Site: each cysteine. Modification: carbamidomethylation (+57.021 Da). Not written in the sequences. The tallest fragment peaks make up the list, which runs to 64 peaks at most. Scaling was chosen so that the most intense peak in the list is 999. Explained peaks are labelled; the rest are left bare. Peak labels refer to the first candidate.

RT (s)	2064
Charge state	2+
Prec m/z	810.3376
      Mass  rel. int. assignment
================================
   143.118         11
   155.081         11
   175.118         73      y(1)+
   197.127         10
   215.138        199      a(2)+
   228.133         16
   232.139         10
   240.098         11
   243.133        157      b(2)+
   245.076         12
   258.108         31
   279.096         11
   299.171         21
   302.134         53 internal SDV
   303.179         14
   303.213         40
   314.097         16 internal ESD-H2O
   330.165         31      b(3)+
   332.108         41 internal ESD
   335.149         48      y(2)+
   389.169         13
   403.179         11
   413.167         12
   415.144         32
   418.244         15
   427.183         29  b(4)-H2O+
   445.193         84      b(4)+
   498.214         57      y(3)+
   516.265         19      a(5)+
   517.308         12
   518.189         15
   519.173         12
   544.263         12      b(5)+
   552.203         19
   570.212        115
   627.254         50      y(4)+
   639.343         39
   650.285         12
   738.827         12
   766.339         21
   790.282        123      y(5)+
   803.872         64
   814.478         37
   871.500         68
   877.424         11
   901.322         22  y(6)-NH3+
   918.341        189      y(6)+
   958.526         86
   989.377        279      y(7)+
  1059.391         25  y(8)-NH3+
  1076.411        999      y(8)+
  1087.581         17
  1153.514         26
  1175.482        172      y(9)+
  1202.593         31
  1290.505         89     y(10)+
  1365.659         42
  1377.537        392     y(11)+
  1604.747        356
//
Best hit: LESDVSAQM[Dioxidation]EYCR
P(correct): 90%
PTMs: dioxidation on M9 | Theoretical neutral mass: 1618.6603 Da | Taxon: Homo sapiens | Precursor neutral mass: 1618.661 Da | Residues the ladder does not order: L1-E2

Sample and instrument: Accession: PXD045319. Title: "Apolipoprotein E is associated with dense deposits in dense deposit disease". Species of origin: Homo sapiens. FFPE kidney sections; glomeruli laser-microdissected, heat-extracted in Tris/zwittergent, reduced (TCEP), alkylated, trypsin/LysC digested; nanoLC C18 80-min gradient, DDA on Orbitrap Exploris 480 or Q Exactive HF. Recorded for this sample: material: laser-microdissected glomeruli (FFPE kidney biopsy); clinical group: dense deposit disease. Digestion was done with trypsin.